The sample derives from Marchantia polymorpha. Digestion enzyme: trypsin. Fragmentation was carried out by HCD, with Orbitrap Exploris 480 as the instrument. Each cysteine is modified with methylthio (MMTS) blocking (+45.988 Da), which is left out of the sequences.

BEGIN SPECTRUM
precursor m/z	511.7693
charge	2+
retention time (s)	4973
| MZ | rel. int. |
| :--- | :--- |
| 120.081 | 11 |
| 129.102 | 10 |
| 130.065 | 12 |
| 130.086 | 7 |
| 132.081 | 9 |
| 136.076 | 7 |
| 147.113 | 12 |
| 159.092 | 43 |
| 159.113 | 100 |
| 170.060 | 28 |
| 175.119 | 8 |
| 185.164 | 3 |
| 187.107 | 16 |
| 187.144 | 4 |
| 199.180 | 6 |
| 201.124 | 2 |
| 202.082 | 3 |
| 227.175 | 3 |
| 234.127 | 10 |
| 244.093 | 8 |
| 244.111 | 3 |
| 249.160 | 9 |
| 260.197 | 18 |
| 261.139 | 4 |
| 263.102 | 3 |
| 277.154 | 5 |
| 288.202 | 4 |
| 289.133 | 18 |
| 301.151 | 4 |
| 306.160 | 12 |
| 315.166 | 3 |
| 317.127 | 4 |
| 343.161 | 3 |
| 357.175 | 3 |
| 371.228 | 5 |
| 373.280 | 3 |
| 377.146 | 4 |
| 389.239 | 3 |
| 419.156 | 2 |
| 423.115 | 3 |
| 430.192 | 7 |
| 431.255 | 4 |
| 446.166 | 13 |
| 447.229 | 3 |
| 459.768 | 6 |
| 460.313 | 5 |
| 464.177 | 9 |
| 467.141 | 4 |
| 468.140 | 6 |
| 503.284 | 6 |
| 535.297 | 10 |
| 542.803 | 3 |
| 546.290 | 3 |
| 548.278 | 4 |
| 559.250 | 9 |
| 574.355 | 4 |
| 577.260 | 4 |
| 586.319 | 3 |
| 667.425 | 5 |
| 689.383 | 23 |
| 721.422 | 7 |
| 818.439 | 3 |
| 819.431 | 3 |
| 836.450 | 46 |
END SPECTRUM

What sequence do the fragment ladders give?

The precursor, m/z 511.7693 with charge state 2+, has neutral mass 1021.524 Da.

y ions in order from the C-terminus, measured from water plus a proton (19.018):
y1 147.113: +128.095 = K
y2 260.197: +113.084 = L/I
y3 389.239: +129.042 = E
y4 503.284: +114.045 = N
y? 689.383: +186.099 = a gap that could be W, or S + V
y? 836.450: +147.067 = F
The whole peptide (MH+) lies 186.08 above the last y ion, matching W

Result: WF<186.099>NELK, incomplete where a mass is shown. L = Leu or Ile.

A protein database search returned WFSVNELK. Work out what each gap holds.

- SV: calculated 186.100, observed 186.099
Its calculated mass is 1021.523 Da, and the precursor gives 1021.524.

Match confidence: 99%
Explained peaks:
120.08,imm F
129.10,y1-H2O
130.09,y1-NH3
147.11,y1
159.09,imm W
260.20,y2
301.15,internal-SVN
306.16,a2
343.16,internal-VNE
357.18,internal-NEL
371.23,y3-H2O
389.24,y3
430.19,internal-SVNE
503.28,y4
689.38,y6
818.44,y7-H2O
819.43,y7-NH3
836.45,y7